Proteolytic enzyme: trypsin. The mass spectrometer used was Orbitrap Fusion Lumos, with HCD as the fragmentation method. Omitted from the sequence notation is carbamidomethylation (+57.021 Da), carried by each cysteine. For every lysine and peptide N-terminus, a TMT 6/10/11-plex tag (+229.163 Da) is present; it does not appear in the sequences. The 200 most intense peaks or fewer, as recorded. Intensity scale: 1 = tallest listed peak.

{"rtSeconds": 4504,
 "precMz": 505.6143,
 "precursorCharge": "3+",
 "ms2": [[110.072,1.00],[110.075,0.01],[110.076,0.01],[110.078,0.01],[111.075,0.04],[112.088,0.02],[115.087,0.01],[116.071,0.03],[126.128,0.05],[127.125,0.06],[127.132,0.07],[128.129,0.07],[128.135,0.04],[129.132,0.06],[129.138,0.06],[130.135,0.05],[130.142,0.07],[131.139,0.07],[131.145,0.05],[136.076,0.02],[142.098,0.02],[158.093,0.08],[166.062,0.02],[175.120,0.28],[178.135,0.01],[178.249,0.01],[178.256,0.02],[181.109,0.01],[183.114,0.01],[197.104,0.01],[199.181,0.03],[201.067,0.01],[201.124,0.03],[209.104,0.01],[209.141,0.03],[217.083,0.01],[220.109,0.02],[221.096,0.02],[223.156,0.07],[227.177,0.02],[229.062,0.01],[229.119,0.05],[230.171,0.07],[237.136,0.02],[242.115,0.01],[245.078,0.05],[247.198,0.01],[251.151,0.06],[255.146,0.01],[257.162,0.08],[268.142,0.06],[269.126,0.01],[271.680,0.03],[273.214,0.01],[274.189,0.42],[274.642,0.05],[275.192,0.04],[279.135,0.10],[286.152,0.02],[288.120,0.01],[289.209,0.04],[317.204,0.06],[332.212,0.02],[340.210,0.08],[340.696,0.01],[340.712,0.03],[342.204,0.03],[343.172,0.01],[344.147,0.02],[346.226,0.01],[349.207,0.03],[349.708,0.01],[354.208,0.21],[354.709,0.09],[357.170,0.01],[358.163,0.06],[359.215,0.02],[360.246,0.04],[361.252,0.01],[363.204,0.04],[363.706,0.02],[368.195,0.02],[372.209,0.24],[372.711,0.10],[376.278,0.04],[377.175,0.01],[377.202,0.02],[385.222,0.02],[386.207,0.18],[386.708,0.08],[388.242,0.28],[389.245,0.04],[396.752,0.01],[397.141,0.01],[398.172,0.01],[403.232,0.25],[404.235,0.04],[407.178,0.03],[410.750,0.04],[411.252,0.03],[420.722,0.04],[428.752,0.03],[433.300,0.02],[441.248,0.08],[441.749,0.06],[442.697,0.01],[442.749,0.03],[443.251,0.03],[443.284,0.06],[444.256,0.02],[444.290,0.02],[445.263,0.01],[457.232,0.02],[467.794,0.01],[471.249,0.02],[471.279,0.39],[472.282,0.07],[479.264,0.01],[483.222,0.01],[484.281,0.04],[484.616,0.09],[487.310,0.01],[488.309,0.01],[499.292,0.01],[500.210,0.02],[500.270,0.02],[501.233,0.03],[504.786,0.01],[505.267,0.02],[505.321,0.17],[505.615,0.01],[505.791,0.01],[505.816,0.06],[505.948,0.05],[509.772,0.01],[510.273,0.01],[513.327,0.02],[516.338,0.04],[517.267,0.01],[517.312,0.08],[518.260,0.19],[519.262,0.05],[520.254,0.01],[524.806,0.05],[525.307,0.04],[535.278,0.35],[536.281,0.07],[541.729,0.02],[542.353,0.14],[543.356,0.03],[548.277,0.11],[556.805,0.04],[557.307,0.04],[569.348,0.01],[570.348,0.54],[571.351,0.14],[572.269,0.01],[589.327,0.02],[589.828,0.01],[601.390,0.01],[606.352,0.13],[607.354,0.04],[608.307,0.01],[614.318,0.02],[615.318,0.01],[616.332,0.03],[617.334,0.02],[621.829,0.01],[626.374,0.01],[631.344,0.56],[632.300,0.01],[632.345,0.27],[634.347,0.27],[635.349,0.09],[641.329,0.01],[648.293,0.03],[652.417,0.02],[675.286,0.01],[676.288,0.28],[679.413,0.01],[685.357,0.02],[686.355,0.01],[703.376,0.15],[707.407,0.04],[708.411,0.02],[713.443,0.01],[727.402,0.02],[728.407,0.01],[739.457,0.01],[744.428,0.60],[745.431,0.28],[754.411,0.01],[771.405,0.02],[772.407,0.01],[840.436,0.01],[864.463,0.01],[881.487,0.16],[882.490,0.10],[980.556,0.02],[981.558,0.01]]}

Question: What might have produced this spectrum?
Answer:
#1 SAM[+15.9949]VHLLDEVR (0.99)

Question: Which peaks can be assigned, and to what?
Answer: 110.072 immonium H, 744.428 y6, 631.344 y5, 570.348 b4-CH4SO, 274.189 y2, 471.279 b3-CH4SO, 535.278 b3, 388.242 b2, 745.431 y6 M+1, 175.120 y1, 634.347 b4, 632.345 y5 M+1, 403.232 y3, 518.260 y4, 386.207 b5++, 881.487 y7, 571.351 b4-CH4SO M+1, 606.352 a4, 882.490 y7 M+1, 635.349 b4 M+1, 441.248 y7++, 257.162 y2-NH3, 158.093 y1-NH3, 386.708 b5++ M+1, 230.171 intact tag, 128.129 reporter ion, 472.282 b3-CH4SO M+1, 223.156 int. HL-CO, 127.132 reporter ion, 536.281 b3 M+1, 130.142 reporter ion, 131.139 reporter ion, 358.163 int. LDE, 127.125 reporter ion, 129.138 reporter ion, 129.132 reporter ion, 441.749 y7++ M+1, 251.151 int. HL, 317.204 b1, 131.145 reporter ion, 126.128 reporter ion, 130.135 reporter ion, 245.078 int. DE, 519.262 y4 M+1, 229.119 int. LD, 275.192 y2 M+1, 128.135 reporter ion, 360.246 a2, 404.235 y3 M+1, 389.245 b2 M+1, 707.407 b5-CH4SO, 556.805 b8++, 484.281 prec-CH4SO+++, 607.354 a4 M+1, 289.209 a1, 557.307 b8++ M+1, 199.181 int. LL-CO, 616.332 b4-H2O, 342.204 int. LLD, 501.233 y4-NH3, 209.141 int. VH-CO, 201.124 int. LD-CO, 385.222 y3-H2O, 771.405 b5, 980.556 y8, 614.318 y5-NH3, 377.202 b5-H2O++, 471.249 int. LLDE, 617.334 b4-H2O M+1, 457.232 int. LDEV, 727.402 y6-NH3, 344.147 int. DEV, 227.177 int. LL, 708.411 b5-CH4SO M+1, 112.088 immonium R-NH3, 237.136 int. VH, 479.264 int. HLLD, 505.615 prec+++, 615.318 y5-NH3 M+1, 517.267 b3-H2O, 981.558 y8 M+1, 217.083 int. DE-CO, 864.463 y7-NH3, 499.292 b7++, 361.252 a2 M+1, 728.407 y6-NH3 M+1, 772.407 b5 M+1

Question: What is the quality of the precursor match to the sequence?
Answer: Theory gives m/z 505.6115; the error is then +5.6 ppm.

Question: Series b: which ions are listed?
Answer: b1, b2, b3, b4, b5, b7 and b8.

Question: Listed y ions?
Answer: y1, y2, y3, y4, y5, y6, y7 and y8.